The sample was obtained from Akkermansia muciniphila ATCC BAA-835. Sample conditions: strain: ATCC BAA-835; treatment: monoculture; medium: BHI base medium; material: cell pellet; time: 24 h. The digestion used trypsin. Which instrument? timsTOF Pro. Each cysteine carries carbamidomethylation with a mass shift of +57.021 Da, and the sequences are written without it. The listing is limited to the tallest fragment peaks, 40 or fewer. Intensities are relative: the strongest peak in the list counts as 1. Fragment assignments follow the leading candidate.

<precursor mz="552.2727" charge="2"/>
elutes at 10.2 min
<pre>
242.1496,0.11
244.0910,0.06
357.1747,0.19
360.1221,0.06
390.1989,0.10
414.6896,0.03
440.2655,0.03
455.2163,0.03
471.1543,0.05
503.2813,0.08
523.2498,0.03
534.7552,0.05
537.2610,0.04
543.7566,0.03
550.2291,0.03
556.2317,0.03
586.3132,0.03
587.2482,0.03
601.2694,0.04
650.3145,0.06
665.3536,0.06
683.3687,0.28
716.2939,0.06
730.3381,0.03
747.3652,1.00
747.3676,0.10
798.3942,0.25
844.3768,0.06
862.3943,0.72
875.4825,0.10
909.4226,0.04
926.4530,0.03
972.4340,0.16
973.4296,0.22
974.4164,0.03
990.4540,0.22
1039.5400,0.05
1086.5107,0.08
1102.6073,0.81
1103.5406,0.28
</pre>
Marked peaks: 390.1989 (y3 +NEK), 503.2813 (y4 +L), 650.3145 (y5 +M[+15.9949]), 747.3676 (y6 +P), 862.3943 (y7 +D), 990.4540 (y8 +Q), 242.1496 (b2 +LQ), 357.1747 (b3 +D), 601.2694 (b5 +PM[+15.9949]), 683.3687 (y6-CH4SO), 730.3381 (y6-NH3), 798.3942 (y7-CH4SO), 844.3768 (y7-H2O), 926.4530 (y8-CH4SO), 972.4340 (y8-H2O), 973.4296 (y8-NH3), 543.7566 (precursor-NH3++), 1103.5406 (precursor), 360.1221 (int DPM[+15.9949])
Best candidate: LQDPM[+15.9949]LNEK, probability 0.99
PTMs: oxidation on M5
Bonds covered: 6 of 8
Source protein: Outer membrane chaperone Skp (OmpH) (Amuc_0405, B2UND1)
Taxon: Akkermansia muciniphila
Neutral mass: 1102.531 Da
Residues the ladder does not order: N7-K9